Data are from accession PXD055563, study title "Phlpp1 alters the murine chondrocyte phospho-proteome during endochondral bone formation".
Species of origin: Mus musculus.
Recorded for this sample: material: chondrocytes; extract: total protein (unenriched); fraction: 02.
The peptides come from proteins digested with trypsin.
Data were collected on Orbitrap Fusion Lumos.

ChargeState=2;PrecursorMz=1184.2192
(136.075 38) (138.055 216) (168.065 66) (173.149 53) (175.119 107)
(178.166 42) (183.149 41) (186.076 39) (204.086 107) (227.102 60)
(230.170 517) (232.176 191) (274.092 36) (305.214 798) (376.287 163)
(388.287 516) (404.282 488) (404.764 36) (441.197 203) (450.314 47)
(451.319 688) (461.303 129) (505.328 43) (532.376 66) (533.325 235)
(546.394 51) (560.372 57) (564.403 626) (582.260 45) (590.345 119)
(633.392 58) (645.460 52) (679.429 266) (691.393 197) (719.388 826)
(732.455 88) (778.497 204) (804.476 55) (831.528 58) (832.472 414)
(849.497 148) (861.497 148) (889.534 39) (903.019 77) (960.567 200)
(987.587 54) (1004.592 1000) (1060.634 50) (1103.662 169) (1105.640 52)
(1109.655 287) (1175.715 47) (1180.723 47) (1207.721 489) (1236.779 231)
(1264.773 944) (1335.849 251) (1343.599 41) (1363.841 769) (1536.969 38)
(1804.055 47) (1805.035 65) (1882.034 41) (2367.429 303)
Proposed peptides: {"[TMTpro]-VEGEIK[TMTpro]VPEVDIK[TMTpro]": 0.99}
Modifications: a TMTpro tag on the N-terminus, a TMTpro tag on K6 and a TMTpro tag on K13; Mass error: -0.2 ppm; Protein match: AHNAK nucleoprotein (Ahnak, E9Q616); Protein's organism: Mus musculus; Measured neutral mass: 2366.424 Da; Residues the ladder does not order: P8-E9
Annotated peaks:
internal PE	227.102
whole tag	305.214
a1	376.287
b1	404.282
internal PEVD	441.197
y1	451.319
a2	505.328
internal K[TMTpro]V	532.376
b2	533.325
y2-H2O	546.394
y2	564.403
b3	590.345
internal IK[TMTpro]V	645.460
y3	679.429
a4	691.393
b4	719.388
internal GEIK[TMTpro]	732.455
y4	778.497
a5	804.476
b5	832.472
y6	1004.592
y7	1103.662
a6	1236.779
b6	1264.773
a7	1335.849
b7	1363.841
prec	2367.429